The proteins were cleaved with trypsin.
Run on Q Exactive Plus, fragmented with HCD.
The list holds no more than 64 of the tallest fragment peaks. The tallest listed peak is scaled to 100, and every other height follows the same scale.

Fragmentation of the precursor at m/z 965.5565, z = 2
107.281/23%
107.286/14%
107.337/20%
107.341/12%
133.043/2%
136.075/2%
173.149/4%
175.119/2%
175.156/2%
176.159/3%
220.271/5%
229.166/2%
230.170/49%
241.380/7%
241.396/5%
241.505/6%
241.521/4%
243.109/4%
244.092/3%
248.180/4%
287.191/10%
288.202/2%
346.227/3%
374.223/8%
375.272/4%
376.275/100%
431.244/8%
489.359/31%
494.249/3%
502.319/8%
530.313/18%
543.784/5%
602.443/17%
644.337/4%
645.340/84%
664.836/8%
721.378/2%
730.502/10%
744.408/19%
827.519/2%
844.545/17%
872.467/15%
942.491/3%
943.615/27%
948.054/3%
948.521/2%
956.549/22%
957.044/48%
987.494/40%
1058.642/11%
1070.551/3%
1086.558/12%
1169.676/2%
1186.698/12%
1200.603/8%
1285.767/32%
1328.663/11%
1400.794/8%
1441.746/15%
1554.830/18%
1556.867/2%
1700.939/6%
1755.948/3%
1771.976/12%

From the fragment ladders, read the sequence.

For precursor m/z 965.5565 and charge 2+: neutral mass 1929.098 Da.

y series (read from the C-terminus; start 19.018, water plus a proton):
y1 376.275: +357.257 = K(+229.16)
y2 489.359: +113.084 = L/I
y3 602.443: +113.084 = L/I
y4 730.502: +128.059 = Q
y5 844.545: +114.043 = N
y6 943.615: +99.070 = V
y7 1058.642: +115.027 = D
y8 1186.698: +128.056 = Q
y9 1285.767: +99.069 = V
y10 1400.794: +115.027 = D
Whole peptide (MH+) minus the last y ion: 529.31 = unidentified residues

With a proton (1.007) as the starting point, the b ladder from the N-terminus reads:
b1 287.191: +286.184 = G with the terminal +229.16
b2 374.223: +87.032 = S
b3 431.244: +57.021 = G
b4 530.313: +99.069 = V
b5 645.340: +115.027 = D
b6 744.408: +99.068 = V
b7 872.467: +128.059 = Q
b8 987.494: +115.027 = D
b9 1086.558: +99.064 = V
b10 1200.603: +114.045 = N
b11 1328.663: +128.060 = Q
b12 1441.746: +113.083 = L/I
b13 1554.830: +113.084 = L/I
Final b -> MH+ less water: 357.27 = K(+229.16)

The peptide [+229.1629]-GSGVDVQDVNQLIK[+229.1629] is the match, with a theoretical mass of 1929.094 Da. These steps cannot tell L from I.

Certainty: 0.99
Fragment matches: y1 (376.28), y2 (489.36), y3 (602.44), y4 (730.50), y5 (844.55), y6 (943.62), y7 (1058.64), y8 (1186.70), y9 (1285.77), y10 (1400.79), b1 (287.19), b2 (374.22), b3 (431.24), b4 (530.31), b5 (645.34), b6 (744.41), b7 (872.47), b8 (987.49), b9 (1086.56), b10 (1200.60), b11 (1328.66), b12 (1441.75), b13 (1554.83), y5-17 (827.52), y8-17 (1169.68), a2 (346.23), a4 (502.32), precursor-18^2 (956.55), precursor-17^2 (957.04), internal NQ (243.11), internal QD (244.09), tag ion (230.17)